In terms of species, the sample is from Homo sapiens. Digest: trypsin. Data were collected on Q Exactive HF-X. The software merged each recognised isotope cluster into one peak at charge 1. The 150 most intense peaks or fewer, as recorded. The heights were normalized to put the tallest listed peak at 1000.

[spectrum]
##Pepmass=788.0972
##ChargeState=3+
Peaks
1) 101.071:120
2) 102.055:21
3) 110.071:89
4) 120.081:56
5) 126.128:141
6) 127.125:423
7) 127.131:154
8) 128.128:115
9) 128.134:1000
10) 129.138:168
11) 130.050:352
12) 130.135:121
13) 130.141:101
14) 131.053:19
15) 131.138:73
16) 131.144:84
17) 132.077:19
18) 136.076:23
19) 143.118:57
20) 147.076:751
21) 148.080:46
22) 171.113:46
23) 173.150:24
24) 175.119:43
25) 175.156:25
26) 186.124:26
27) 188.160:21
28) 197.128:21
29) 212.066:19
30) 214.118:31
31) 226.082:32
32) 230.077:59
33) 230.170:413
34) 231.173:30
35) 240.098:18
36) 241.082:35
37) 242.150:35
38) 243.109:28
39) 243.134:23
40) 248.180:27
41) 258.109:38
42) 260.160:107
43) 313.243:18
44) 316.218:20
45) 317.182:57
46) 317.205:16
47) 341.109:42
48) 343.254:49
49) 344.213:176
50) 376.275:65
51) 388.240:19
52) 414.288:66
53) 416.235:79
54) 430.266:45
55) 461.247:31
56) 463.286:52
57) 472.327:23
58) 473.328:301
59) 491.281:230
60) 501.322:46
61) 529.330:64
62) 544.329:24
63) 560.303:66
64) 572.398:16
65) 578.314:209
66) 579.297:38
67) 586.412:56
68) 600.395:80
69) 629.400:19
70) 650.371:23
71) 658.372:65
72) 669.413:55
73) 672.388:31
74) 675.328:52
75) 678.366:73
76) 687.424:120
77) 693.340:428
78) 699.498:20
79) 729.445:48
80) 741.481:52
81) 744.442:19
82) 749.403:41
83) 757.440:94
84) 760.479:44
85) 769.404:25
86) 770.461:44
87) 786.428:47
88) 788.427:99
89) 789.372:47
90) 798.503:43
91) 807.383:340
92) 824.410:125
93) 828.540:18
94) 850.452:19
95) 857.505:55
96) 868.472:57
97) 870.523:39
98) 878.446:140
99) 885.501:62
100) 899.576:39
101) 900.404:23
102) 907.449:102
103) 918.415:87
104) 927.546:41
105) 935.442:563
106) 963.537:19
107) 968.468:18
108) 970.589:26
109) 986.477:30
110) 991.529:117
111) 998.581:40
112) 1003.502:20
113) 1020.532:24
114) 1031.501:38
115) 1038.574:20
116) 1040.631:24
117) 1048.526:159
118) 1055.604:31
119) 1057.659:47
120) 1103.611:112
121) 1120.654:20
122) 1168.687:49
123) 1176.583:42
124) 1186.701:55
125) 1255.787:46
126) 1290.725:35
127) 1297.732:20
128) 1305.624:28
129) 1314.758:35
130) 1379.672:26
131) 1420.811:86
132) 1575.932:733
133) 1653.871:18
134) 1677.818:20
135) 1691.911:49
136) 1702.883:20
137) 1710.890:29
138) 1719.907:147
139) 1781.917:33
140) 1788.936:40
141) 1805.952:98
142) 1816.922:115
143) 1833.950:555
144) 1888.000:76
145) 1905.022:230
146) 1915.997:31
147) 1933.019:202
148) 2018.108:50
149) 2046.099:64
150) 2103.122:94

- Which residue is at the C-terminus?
  Glutamine, symbol Q.

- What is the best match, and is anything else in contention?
    [TMT6plex]-NFSDNQLQEGK[TMT6plex]NVIGLQ, 99%

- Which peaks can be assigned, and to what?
  147.08 is y1 | 260.16 is y2 | 317.18 is y3 | 430.27 is y4 | 529.33 is y5 | 1057.66 is y8 | 1186.70 is y9 | 1314.76 is y10 | 344.21 is b1 | 491.28 is b2 | 578.31 is b3 | 693.34 is b4 | 807.38 is b5 | 935.44 is b6 | 1048.53 is b7 | 1176.58 is b8 | 1305.62 is b9 | 1719.91 is b11 | 1833.95 is b12 | 1933.02 is b13 | 2046.10 is b14 | 2103.12 is b15 | 242.15 is y2-H2O | 243.13 is y2-NH3 | 1040.63 is y8-NH3 | 1168.69 is y9-H2O | 1297.73 is y10-NH3 | 560.30 is b3-H2O | 675.33 is b4-H2O | 918.42 is b6-NH3 | 1031.50 is b7-NH3 | 1702.88 is b11-NH3 | 1816.92 is b12-NH3 | 1916.00 is b13-NH3 | 316.22 is a1 | 463.29 is a2 | 907.45 is a6 | 1020.53 is a7 | 1691.91 is a11 | 1805.95 is a12 | 1905.02 is a13 | 2018.11 is a14 | 143.12 is int. IG-CO | 171.11 is int. IG | 186.12 is int. NV-CO | 214.12 is int. NV | 230.08 is int. DN | 240.10 is int. QE-H2O | 243.11 is int. NQ | 258.11 is int. QE | 544.33 is int. EGK[TMT6plex] | 658.37 is int. EGK[TMT6plex]N | 672.39 is int. QEGK[TMT6plex] | 101.07 is immonium Q | 102.06 is immonium E | 120.08 is immonium F | 230.17 is cleaved tag | 126.13 is reporter ion | 127.13 is reporter ion | 127.13 is reporter ion | 128.13 is reporter ion | 128.13 is reporter ion | 129.14 is reporter ion | 130.14 is reporter ion | 130.14 is reporter ion | 131.14 is reporter ion | 131.14 is reporter ion | 148.08 is y1 isotope | 231.17 is cleaved tag isotope